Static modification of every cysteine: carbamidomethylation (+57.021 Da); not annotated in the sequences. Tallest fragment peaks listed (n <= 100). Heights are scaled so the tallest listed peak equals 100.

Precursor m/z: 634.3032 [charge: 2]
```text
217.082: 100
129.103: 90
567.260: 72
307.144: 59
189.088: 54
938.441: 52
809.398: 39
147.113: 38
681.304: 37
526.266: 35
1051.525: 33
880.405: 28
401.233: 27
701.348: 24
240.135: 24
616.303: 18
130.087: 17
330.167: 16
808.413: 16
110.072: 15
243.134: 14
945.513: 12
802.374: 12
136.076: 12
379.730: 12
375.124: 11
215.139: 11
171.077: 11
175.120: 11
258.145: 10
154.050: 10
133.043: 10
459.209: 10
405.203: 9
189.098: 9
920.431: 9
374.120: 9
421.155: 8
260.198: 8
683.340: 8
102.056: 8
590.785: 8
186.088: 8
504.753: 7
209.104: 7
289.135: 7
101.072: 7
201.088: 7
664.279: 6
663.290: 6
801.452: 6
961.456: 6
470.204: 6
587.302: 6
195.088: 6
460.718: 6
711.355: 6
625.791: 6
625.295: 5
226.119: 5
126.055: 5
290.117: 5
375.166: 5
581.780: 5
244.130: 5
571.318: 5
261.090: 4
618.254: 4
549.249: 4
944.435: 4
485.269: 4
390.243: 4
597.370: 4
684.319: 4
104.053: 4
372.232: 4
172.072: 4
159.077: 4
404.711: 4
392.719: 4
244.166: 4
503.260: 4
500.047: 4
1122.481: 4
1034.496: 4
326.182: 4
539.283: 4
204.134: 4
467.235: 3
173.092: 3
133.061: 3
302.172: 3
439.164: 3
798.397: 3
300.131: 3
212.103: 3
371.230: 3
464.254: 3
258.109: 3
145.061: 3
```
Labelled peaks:
- 147.113: y_1 +K
- 307.144: y_2 +C
- 470.204: y_3 +Y
- 567.260: y_4 +P
- 681.304: y_5 +N
- 809.398: y_6 +K
- 405.203: y_6²⁺
- 938.441: y_7 +E
- 1051.525: y_8 +I
- 526.266: y_8²⁺
- 590.785: y_9²⁺ +E
- 217.082: b_2 +SE
- 330.167: b_3 +I
- 459.209: b_4 +E
- 587.302: b_5 +K
- 701.348: b_6 +N
- 798.397: b_7 +P
- 961.456: b_8 +Y
- 129.103: y_1-H2O
- 130.087: y_1-NH3
- 289.135: y_2-H2O
- 290.117: y_2-NH3
- 549.249: y_4-H2O
- 664.279: y_5-NH3
- 920.431: y_7-H2O
- 460.718: y_7-H2O²⁺
- 1034.496: y_8-NH3
- 581.780: y_9-H2O²⁺
- 683.340: b_6-H2O
- 684.319: b_6-NH3
- 944.435: b_8-NH3
- 189.088: a_2
- 302.172: a_3
- 625.295: p-H2O²⁺
- 625.791: p-NH3²⁺
- 212.103: int NP
- 215.139: int EI-CO
- 240.135: int EK-H2O
- 243.134: int EI
- 258.145: int EK
- 371.230: int IEK
- 375.166: int NPY
- 421.155: int PYC
- 485.269: int IEKN
- 503.260: int KNPY
- 102.056: E immonium
- 133.043: C(cam) immonium
- 136.076: Y immonium
Leading candidate: SEIEKNPYCK (0.99)
Precursor mass error: +0.3 ppm
Intensity explained: 71%
Bond coverage: 9 of 9
Source protein: Golgi apparatus protein 1-like isoform X1 (LOC116292546, A0A6P8HIS0)
Position in protein: 165-174
Measured neutral mass: 1266.592 Da

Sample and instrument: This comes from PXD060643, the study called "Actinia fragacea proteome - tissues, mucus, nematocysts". Biological source: Actinia fragacea. Proteins were cut into peptides with trypsin. Run on Q Exactive HF, fragmented with HCD.